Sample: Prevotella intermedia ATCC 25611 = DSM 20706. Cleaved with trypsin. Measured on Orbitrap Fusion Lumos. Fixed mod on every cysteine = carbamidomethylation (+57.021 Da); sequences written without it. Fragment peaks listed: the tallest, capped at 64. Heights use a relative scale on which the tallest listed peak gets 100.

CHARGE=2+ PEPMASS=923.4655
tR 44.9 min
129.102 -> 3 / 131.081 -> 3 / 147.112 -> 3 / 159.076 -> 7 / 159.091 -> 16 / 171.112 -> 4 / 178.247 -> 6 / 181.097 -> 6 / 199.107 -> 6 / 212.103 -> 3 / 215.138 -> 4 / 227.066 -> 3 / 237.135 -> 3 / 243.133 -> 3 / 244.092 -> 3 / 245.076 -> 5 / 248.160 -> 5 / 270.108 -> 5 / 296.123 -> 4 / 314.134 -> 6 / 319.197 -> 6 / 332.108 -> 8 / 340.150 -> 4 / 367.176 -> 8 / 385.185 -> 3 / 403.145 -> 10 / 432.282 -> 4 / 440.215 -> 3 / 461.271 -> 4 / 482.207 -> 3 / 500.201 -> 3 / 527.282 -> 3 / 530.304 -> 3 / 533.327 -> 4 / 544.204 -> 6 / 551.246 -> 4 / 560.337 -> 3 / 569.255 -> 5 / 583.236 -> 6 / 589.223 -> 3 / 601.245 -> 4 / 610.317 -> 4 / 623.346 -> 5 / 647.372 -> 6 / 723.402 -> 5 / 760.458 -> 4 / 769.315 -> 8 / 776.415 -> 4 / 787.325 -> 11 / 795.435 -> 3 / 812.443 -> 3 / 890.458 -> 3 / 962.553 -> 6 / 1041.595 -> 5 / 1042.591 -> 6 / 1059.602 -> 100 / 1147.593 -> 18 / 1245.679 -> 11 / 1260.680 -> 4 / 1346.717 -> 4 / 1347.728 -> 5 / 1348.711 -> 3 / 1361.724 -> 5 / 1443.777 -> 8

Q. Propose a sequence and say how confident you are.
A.
- ASEDPTWPTTLNTLATK (firm)

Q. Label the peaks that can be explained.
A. 129.102 (y1-H2O), 131.081 (a2), 147.112 (y1), 159.076 (b2), 159.091 (imm W), 171.112 (int PT-CO), 181.097 (int PT-H2O), 199.107 (int PT), 215.138 (int TL), 227.066 (int ED-H2O), 245.076 (int ED), 248.160 (y2), 270.108 (b3-H2O), 296.123 (int DPT-H2O), 314.134 (int DPT), 319.197 (y3), 332.108 (int SED), 367.176 (int PTW-H2O), 385.185 (int PTW), 403.145 (b4), 432.282 (y4), 500.201 (b5), 527.282 (int PTTLN), 530.304 (y10++), 533.327 (y5), 583.236 (b6-H2O), 601.245 (b6), 623.346 (y11++), 647.372 (y6), 760.458 (y7), 769.315 (b7-H2O), 787.325 (b7), 962.553 (y9), 1041.595 (y10-H2O), 1042.591 (y10-H2O isotope), 1059.602 (y10), 1245.679 (y11), 1346.717 (y12), 1347.728 (y12 isotope), 1443.777 (y13)

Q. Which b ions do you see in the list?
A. b2, b4, b5, b6 and b7.

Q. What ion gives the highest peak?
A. That peak, m/z 1059.602, is y10: the last 10 residues (PTTLNTLATK), charge 1+.

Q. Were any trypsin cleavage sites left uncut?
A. None.

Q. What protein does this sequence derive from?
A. SusC/RagA family protein (CTM58_09530, A0A2M8TWG0), residues 420 to 436 (not unique: other genes encoding it, 11).